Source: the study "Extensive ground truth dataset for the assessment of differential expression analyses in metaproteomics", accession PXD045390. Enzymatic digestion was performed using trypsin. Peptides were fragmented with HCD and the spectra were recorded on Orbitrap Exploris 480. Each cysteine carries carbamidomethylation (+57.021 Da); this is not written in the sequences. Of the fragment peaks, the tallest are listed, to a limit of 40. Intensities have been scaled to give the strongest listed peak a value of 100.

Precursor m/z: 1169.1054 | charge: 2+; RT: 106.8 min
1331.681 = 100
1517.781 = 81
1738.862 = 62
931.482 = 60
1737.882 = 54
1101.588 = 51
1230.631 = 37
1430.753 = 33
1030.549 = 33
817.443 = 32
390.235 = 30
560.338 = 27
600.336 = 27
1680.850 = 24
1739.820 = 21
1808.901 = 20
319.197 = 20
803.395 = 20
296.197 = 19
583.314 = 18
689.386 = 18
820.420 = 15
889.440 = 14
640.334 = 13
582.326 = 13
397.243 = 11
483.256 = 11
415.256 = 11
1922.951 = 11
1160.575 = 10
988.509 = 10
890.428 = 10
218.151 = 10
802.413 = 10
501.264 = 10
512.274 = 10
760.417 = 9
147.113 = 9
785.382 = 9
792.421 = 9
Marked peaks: 147.113 = y1; 218.151 = y2; 319.197 = y3; 390.235 = y4; 560.338 = y6; 689.386 = y7; 760.417 = y8; 817.443 = y9; 931.482 = y10; 1030.549 = y11; 1101.588 = y12; 1230.631 = y13; 1331.681 = y14; 1430.753 = y15; 1517.781 = y16; 1680.850 = y17; 1737.882 = y18; 1808.901 = y19; 1922.951 = y20; 415.256 = b4; 600.336 = b6; 820.420 = b8; 296.197 = b3-H2O; 397.243 = b4-H2O; 512.274 = b5-NH3; 582.326 = b6-H2O; 583.314 = b6-NH3; 640.334 = b7-NH3; 802.413 = b8-H2O; 803.395 = b8-NH3; 889.440 = b9-H2O; 890.428 = b9-NH3; 988.509 = b10-H2O; 792.421 = a8; 1160.575 = precursor-NH3++
Putative peptide: VTLTNAGYSVTEAVNGAEGLATAK [near certain]
Chemical formula: C100H165N27O37
Precursor error: +4.4 ppm
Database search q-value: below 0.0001
Residues the ladder does not order: V1-T4, G19-L20